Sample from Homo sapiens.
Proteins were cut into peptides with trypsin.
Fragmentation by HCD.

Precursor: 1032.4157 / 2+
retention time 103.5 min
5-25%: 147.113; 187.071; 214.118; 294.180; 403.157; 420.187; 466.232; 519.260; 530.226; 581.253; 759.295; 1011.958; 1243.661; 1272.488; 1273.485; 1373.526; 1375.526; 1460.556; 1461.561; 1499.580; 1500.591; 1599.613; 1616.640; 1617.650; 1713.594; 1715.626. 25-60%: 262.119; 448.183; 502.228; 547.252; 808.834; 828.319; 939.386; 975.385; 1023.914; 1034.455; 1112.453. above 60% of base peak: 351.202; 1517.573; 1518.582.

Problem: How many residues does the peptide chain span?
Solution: 18 residues.

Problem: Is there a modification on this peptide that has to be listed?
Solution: Reportable modification: yes; carbamidomethylation on C9, carbamidomethylation on C13 and deamidation on N15.

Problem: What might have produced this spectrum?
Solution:
- GEFNVGSTC[+57.0215]HFSC[+57.0215]DN[+0.9840]GFK | 99%

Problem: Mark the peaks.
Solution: 147.113: y1; 294.180: y2; 351.202: y3; 466.232: y4; 581.253: y5; 828.319: y7; 975.385: y8; 1112.453: y9; 1272.488: y10; 1373.526: y11; 1460.556: y12; 1517.573: y13; 759.295: y13 2+; 1616.640: y14; 808.834: y14 2+; 939.386: y16 2+; 187.071: b2; 448.183: b4; 547.252: b5; 1713.594: b15; 1499.580: y13-H2O; 1599.613: y14-NH3; 530.226: b5-NH3; 420.187: a4; 519.260: a5; 1023.914: parent-NH3 2+; 214.118: int NV; 262.119: int FN; 1273.485: y10 isotope; 1500.591: y13-H2O isotope; 1518.582: y13 isotope; 1617.650: y14 isotope

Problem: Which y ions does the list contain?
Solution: y1, y2, y3, y4, y5, y7, y8, y9, y10, y11, y12, y13, y14 and y16.

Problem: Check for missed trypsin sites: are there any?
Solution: No site was missed.

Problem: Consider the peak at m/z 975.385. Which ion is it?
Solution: The peak at m/z 975.385 is assigned to y8, which represents the last 8 residues (FSCDNGFK), charge 1+.

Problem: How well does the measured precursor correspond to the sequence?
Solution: Calc. m/z 1032.4147, error +0.9 ppm.